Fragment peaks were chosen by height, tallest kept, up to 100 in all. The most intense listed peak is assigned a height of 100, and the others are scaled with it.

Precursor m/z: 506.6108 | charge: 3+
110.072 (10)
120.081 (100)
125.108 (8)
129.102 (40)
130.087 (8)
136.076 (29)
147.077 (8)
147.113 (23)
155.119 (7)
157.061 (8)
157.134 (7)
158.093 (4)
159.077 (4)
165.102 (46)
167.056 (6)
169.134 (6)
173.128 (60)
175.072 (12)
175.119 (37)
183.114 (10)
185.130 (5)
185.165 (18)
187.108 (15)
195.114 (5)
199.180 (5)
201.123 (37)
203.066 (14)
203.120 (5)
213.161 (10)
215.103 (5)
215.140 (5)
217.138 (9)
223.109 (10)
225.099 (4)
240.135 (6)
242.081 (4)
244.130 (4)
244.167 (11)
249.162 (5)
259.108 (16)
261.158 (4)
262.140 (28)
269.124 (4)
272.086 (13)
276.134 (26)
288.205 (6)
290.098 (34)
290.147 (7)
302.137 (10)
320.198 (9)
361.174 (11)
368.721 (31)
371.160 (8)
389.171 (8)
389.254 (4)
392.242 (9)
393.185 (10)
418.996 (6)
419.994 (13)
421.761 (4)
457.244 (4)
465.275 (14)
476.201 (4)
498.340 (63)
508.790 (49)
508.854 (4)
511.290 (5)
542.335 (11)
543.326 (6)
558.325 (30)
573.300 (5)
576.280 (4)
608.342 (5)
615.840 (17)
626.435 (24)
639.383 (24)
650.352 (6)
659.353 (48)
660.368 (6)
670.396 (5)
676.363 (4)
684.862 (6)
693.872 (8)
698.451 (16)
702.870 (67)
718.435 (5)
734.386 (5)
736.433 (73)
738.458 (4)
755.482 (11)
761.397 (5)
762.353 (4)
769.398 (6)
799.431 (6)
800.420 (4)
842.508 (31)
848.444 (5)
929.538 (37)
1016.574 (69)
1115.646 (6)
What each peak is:
- y1 +R, 175.119
- y2 +L, 288.205
- y4 +PI, 498.340
- y5 +K, 626.435
- y6 +E, 755.482
- y7 +S, 842.508
- y7^2, 421.761
- y8 +S, 929.538
- y8^2, 465.275
- y9 +S, 1016.574
- y9^2, 508.790
- y10 +V, 1115.646
- y10^2, 558.325
- y11^2 +D, 615.840
- y12^2 +S, 659.353
- y13^2 +S, 702.870
- b2 +LS, 201.123
- y1-17, 158.093
- y6-17, 738.458
- y12-18^2, 650.352
- y13-18^2, 693.872
- b2-18, 183.114
- a2, 173.128
- int SS-28, 147.077
- int SS-18, 157.061
- int SS, 175.072
- int VS, 187.108
- int SD, 203.066
- int DV, 215.103
- int SSD-18, 272.086
- int SSD, 290.098
- int SDV, 302.137
- int VSSS, 361.174
Likeliest peptide: LSSDVSSSEKPILR (0.99)
Chemical formula: C64H112N18O24; Theoretical neutral mass: 1516.8097 Da; Matched intensity: 49%; Bonds covered: 12 of 13; Residues whose order the peaks leave open: P11-I12

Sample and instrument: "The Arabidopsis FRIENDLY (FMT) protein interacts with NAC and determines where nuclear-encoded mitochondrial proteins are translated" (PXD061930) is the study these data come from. Sample source (organism): Arabidopsis thaliana. Recorded for this sample: material: seedlings; time: 8 days growth, 6 h biotin labelling; medium: liquid medium; extract: streptavidin-purified biotinylated proteins, on-bead trypsin digest. The protein sample was treated with trypsin for digestion. The spectra were recorded on Q Exactive Plus.